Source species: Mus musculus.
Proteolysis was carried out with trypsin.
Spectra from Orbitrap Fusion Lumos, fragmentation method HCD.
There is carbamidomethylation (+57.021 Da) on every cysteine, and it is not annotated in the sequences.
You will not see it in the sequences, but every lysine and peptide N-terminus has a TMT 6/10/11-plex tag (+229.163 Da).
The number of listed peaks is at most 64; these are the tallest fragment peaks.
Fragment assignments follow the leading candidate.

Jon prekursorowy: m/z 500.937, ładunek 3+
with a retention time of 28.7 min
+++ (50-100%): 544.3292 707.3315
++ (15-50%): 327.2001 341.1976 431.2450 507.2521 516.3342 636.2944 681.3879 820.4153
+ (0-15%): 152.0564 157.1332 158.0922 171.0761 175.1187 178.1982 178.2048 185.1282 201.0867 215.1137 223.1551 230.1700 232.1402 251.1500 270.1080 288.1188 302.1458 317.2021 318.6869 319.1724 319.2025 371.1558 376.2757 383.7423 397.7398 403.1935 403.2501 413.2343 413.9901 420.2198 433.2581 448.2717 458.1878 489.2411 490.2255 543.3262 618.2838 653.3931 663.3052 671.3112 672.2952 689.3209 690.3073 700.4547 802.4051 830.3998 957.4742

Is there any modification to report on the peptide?
None.

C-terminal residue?
Arginine, i.e. R.

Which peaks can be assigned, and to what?
- 175.1187: y1
- 232.1402: y2
- 319.1724: y3
- 420.2198: y4
- 507.2521: y5
- 636.2944: y6
- 707.3315: y7
- 820.4153: y8
- 957.4742: y9
- 317.2021: b1
- 431.2450: b2
- 544.3292: b3
- 681.3879: b4
- 341.1976: b4++
- 397.7398: b5++
- 433.2581: b6++
- 158.0922: y1-NH3
- 215.1137: y2-NH3
- 302.1458: y3-NH3
- 403.1935: y4-NH3
- 489.2411: y5-H2O
- 490.2255: y5-NH3
- 618.2838: y6-H2O
- 689.3209: y7-H2O
- 690.3073: y7-NH3
- 802.4051: y8-H2O
- 413.2343: b2-H2O
- 403.2501: a2
- 516.3342: a3
- 653.3931: a4
- 157.1332: internal IA-CO
- 185.1282: internal IA
- 201.0867: internal AE
- 223.1551: internal LH-CO
- 251.1500: internal LH
- 270.1080: internal AES-H2O
- 288.1188: internal AES
- 230.1700: cleaved tag

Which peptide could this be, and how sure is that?
  SNLHIAESTSGR, 99%

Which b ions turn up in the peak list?
b1, b2, b3, b4, b5 and b6.

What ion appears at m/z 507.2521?
m/z 507.2521 is due to y5, that is, the last 5 residues (STSGR), charge 1+.

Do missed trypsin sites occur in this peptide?
The peptide contains none.

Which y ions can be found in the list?
y1, y2, y3, y4, y5, y6, y7, y8 and y9.